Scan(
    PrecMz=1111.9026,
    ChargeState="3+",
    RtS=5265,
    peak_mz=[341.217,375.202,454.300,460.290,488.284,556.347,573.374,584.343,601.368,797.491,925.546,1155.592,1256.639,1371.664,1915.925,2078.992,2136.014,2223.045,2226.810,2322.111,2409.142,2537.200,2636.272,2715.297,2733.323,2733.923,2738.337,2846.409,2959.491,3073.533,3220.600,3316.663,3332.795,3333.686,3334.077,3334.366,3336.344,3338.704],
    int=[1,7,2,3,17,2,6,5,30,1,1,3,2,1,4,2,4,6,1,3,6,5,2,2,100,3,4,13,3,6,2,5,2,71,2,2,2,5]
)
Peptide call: IFNLLPVQSVSGYPYNAVDTPEC(+57.02)LEVRPR (confident, 99%)
Modified residues: carbamidomethylation on C23
Formula: C150H233N39O45S
Precursor mass error: -0.1 ppm
Cleavages seen: 16 of 28
Measured neutral mass: 3332.686 Da
Stretches of unproven order: P14-V18, P21-R29
Fragment assignments: NLL internal 341.22, b3 375.20, a4 460.29, b4 488.28, a5 573.37, b5-NH3 584.34, b5 601.37, b7 797.49, b8 925.55, y9 1155.59, y10 1256.64, y11 1371.66, y16 1915.93, y17 2078.99, y18 2136.01, y19 2223.05, y20 2322.11, y21 2409.14, y22 2537.20, y23 2636.27, y24-H2O 2715.30, y24 2733.32, y25 2846.41, y26 2959.49, y27 3073.53, y28 3220.60, prec 3333.69

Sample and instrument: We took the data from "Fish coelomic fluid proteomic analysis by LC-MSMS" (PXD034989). The protease here was trypsin. Measured on timsTOF Pro.